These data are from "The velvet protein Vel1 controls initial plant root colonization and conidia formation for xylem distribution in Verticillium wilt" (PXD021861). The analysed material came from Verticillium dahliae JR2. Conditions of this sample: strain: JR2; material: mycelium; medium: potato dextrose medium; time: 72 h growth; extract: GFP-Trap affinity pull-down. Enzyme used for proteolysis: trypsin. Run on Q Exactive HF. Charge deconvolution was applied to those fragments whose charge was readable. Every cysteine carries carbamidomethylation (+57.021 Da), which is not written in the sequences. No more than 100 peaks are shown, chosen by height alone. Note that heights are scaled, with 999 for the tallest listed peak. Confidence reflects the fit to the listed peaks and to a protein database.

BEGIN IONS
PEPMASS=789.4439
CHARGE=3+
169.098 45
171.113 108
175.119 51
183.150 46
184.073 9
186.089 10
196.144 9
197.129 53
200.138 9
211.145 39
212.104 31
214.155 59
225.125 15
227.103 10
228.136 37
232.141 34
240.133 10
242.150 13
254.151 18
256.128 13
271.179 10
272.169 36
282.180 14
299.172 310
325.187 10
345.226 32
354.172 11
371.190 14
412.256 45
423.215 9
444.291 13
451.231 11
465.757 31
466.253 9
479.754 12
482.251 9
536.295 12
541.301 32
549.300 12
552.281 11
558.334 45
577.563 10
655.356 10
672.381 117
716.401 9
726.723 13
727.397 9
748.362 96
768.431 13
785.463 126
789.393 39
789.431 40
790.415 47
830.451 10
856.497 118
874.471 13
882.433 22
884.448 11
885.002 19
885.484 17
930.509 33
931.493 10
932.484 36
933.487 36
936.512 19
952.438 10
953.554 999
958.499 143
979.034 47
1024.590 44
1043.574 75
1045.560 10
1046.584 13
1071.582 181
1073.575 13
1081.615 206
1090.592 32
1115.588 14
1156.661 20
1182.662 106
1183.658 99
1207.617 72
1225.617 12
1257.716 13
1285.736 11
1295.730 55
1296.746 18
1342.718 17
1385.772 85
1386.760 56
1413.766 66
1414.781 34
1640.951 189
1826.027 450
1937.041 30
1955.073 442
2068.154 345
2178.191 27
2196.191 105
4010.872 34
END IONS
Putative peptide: unassigned